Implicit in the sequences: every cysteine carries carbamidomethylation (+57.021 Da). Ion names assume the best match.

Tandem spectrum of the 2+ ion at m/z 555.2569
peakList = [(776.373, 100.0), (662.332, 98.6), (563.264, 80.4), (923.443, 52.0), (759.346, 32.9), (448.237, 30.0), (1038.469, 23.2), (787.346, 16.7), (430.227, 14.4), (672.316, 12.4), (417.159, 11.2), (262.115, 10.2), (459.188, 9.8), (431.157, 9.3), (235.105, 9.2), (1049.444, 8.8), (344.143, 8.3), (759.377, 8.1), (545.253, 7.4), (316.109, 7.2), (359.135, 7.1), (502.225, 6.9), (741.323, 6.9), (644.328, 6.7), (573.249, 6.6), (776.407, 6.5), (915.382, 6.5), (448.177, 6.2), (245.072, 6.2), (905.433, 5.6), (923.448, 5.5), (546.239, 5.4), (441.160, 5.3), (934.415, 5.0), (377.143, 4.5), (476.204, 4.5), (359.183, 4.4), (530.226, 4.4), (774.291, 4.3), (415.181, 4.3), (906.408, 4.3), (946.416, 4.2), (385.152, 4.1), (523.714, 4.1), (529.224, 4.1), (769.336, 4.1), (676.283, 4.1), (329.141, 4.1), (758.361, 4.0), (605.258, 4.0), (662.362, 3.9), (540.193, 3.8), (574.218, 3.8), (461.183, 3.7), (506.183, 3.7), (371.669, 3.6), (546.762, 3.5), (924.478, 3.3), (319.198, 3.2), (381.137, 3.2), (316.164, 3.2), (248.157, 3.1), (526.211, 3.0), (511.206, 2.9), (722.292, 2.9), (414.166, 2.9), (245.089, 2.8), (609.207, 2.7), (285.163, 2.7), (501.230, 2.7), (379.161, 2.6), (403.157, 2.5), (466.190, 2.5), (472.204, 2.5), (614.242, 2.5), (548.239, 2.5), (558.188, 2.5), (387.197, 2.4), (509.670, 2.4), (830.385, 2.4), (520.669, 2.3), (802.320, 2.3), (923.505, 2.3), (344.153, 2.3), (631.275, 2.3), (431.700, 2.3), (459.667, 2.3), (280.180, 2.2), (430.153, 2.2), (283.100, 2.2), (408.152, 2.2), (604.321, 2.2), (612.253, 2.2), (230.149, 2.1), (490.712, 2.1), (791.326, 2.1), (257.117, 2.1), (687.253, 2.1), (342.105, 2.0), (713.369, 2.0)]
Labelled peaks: {"248.16": "y2", "319.20": "y3", "448.24": "y4", "563.26": "y5", "662.33": "y6", "776.37": "y7", "923.45": "y8", "1038.47": "y9", "448.18": "b4", "791.33": "b7", "230.15": "y2-H2O", "430.23": "y4-H2O", "545.25": "y5-H2O", "546.24": "y5-NH3", "644.33": "y6-H2O", "758.36": "y7-H2O", "759.35": "y7-NH3", "905.43": "y8-H2O", "906.41": "y8-NH3", "431.16": "b4-NH3", "530.23": "b5-NH3", "774.29": "b7-NH3", "262.12": "int(FN)", "329.14": "int(NVD)", "344.14": "int(VDE)", "377.14": "int(DFN)", "415.18": "int(VDEA)", "417.16": "int(DEAT)"}
Putative IDs:
  ADFNVDEATK	0.99
Mods: none
Calculated mass: 1108.5037 Da
Explained intensity: 59%
From protein: Serpin family A member 4 (LOC116046957, A0A8C9YKM6)

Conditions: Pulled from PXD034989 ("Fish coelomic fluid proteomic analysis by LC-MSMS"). The digesting enzyme was trypsin. Instrument of acquisition: timsTOF Pro.